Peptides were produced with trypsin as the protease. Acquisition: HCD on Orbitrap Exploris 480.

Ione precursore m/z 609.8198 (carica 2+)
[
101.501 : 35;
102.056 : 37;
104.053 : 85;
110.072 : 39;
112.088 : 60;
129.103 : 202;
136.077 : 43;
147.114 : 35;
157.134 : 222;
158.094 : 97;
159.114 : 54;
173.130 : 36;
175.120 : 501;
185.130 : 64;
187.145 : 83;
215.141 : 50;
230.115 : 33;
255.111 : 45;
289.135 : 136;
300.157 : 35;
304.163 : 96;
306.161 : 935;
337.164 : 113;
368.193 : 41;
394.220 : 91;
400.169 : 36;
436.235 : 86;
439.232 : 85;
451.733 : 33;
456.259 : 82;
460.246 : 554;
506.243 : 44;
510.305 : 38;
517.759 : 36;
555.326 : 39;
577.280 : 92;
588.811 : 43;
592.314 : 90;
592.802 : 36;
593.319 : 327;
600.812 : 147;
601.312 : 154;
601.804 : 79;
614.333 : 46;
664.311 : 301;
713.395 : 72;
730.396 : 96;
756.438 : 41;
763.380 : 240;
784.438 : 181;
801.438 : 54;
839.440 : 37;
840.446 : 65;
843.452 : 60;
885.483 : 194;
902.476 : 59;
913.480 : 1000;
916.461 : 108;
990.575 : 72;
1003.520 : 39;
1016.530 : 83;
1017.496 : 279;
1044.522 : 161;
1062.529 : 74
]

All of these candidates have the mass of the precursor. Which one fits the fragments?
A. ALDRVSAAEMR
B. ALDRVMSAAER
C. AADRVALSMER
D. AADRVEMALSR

A
The matched b and y ions number 16 for A, 11 for B, 4 for C and 2 for D.

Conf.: 99%
Labelled peaks: immonium E 102.06; immonium M 104.05; immonium R-NH3 112.09; a2 157.13; y1-NH3 158.09; y1 175.12; b2 185.13; SAA internal 230.12; y2-NH3 289.14; b3 300.16; y2 306.16; b4-NH3 439.23; y8-NH3^2 451.73; b4 456.26; y8^2 460.25; y4 506.24; y9^2 517.76; b5 555.33; y5 577.28; parent-H2O^2 600.81; parent-NH3^2 601.31; y6 664.31; b7 713.40; a8 756.44; y7 763.38; b8 784.44; a9 885.48; b9 913.48; a10 1016.53; b10 1044.52